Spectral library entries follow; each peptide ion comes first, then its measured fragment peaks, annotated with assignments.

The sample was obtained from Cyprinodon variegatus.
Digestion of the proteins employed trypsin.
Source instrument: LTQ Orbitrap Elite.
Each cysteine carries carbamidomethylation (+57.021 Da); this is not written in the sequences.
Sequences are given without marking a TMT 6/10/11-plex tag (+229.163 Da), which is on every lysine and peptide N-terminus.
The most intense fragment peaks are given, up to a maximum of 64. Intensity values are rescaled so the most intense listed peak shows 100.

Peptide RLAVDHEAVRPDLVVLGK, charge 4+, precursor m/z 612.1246
110.071	30	H immonium
120.081	5	?
136.076	5	?
175.119	12	?
213.088	5	?
230.170	43	cleaved tag
248.181	22	?
251.248	60	?
253.242	56	?
255.248	78	?
255.261	46	?
257.255	37	?
257.268	21	?
259.275	18	?
271.703	4	?
317.177	5	?
343.748	6	?
356.755	5	?
357.069	7	?
376.275	20	y1
429.089	13	?
433.297	33	y2
488.805	5	?
519.300	5	?
524.957	5	?
541.980	5	?
546.381	19	y3
552.805	6	b8-NH3^2
562.648	5	?
645.450	6	y4
681.392	5	?
698.448	5	y11^2
717.419	5	?
762.967	6	y12^2
767.459	5	b5-NH3
784.488	80	b5
786.426	20	b12-NH3^2
805.392	6	?
839.951	5	?
913.169	4	?
921.553	5	b6
978.486	8	?
995.642	5	?
1003.562	11	?
1005.573	7	?
1015.544	5	?
1035.588	5	?
1050.587	12	b7
1066.616	15	?
1159.688	58	?
1222.746	61	?
1232.710	16	?
1304.589	5	?
1308.998	5	?
1320.546	5	?
1521.821	5	?
1571.851	17	b12-NH3
1588.878	100	b12
1620.313	5	?
1701.956	21	b13
1773.037	11	?
1779.502	5	?
1920.109	5	?
1929.948	5	?
ID confidence: 99%

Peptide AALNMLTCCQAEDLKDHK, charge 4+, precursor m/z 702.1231
101.070	2	Q immonium
104.053	16	M immonium
110.071	4	H immonium
133.043	15	C(cam) immonium
173.150	2	?
178.065	8	?
215.139	2	int LT
230.170	31	cleaved tag
237.155	3	?
248.181	2	?
251.248	27	?
253.242	29	?
255.249	34	?
255.261	39	?
257.255	14	?
257.268	17	?
259.274	9	?
262.086	4	int TC
273.212	2	a1
289.096	2	int CQ
301.208	7	b1
311.238	2	?
321.069	2	int CC
338.095	2	?
344.249	3	a2
365.710	2	?
372.245	19	b2
376.276	13	y1
429.090	2	?
457.334	3	a3
472.283	2	?
472.772	3	?
485.329	29	b3
513.335	22	y2
571.377	7	a4
586.374	2	int DLK
598.369	3	y6-H2O^2
599.371	100	b4
625.388	4	?
628.361	6	y3
730.411	48	b5
815.500	2	a6
843.495	9	b6
901.478	4	?
926.529	4	b7-H2O
942.581	2	?
944.548	4	b7
985.622	6	y4
1059.603	2	?
1098.701	15	y5
1213.732	9	y6
1258.684	5	?
1342.771	13	y7
1369.715	4	?
1385.729	2	?
1396.572	2	?
1413.800	21	y8
1450.635	3	?
1524.849	8	y9-NH3
1541.873	6	y9
1546.768	3	?
1701.891	12	y10
1861.922	8	y11
1962.970	5	y12
ID confidence: 99%

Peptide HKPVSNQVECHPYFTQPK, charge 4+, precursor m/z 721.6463
110.071	46	H immonium
179.093	6	?
217.122	6	?
230.114	8	?
230.170	50	cleaved tag
233.129	17	?
251.248	39	?
253.242	48	?
255.249	52	?
255.261	62	?
257.255	27	?
257.268	17	?
261.123	22	?
261.268	13	?
346.955	6	?
362.747	18	b2^2
367.229	9	b1
374.565	6	b6^3
376.276	13	y1
392.739	8	?
429.089	44	?
444.294	17	?
444.522	16	?
444.599	7	?
445.621	20	?
445.754	10	?
445.816	14	?
445.961	48	?
446.809	17	?
460.807	23	b4^2
473.328	100	y2
504.323	11	b5^2
561.344	18	b6^2
566.225	7	?
569.855	8	?
580.071	7	?
583.657	6	?
584.359	7	y3-NH3
644.011	8	?
682.221	8	?
702.433	17	y4
724.488	16	b2
739.647	7	?
818.532	7	?
836.381	7	?
842.187	6	?
849.500	14	y5
936.134	8	?
959.607	7	?
985.334	9	?
1109.609	11	y7
1208.704	8	?
1221.748	55	a7
1249.742	90	b7
1287.637	8	?
1348.809	40	b8
1470.802	9	?
1477.854	66	b9
1513.571	9	?
1546.865	27	?
1609.884	18	a10
1631.473	11	?
1637.874	31	b10
1817.994	11	?
ID confidence: 99%